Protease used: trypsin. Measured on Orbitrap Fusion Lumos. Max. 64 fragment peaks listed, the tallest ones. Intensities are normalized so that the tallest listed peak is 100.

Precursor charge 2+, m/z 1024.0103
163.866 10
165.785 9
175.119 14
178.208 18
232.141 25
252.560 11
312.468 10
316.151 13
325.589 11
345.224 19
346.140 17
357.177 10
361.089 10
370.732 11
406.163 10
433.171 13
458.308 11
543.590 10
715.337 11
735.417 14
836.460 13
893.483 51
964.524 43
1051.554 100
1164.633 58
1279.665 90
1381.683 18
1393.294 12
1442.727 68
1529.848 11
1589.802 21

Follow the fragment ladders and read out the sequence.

Taking the precursor at m/z 1024.0103 with its charge of 2+, we get a neutral mass of 2046.006 Da.

The y ladder begins at 19.018 (water plus a proton) and is read from the C-terminus:
y1 175.119: +156.101 = R
y2 232.141: +57.022 = G
y3 345.224: +113.083 = L/I
y4 458.308: +113.084 = L/I
y6 735.417: +277.109 = a gap consistent with N + Y
y7 836.460: +101.043 = T
y8 893.483: +57.023 = G
y9 964.524: +71.041 = A
y10 1051.554: +87.030 = S
y11 1164.633: +113.079 = L/I
y12 1279.665: +115.032 = D
y13 1442.727: +163.062 = Y
y14 1589.802: +147.075 = F
Last y ion to MH+: 457.21 = an unresolved gap

Together the steps give [gap 457.21]FYDLSAGT[gap 277.109]LLGR, with each open stretch written as its mass. I and L are not distinguished.

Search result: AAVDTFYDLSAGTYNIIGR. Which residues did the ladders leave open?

457.21 Da is AAVDT, whose residues add up to 457.217.
277.109 Da is YN, whose residues add up to 277.106.
Peptide mass: 2046.006 Da (calculated).

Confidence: 99%
Peak assignments:
ion	m/z
y10	1051.554
y12	1279.665
y13	1442.727
y11	1164.633
y8	893.483
y9	964.524
y2	232.141
y14	1589.802
y3	345.224
y6	735.417
y1	175.119
y7	836.460
internal VDT	316.151
y4	458.308
b4	357.177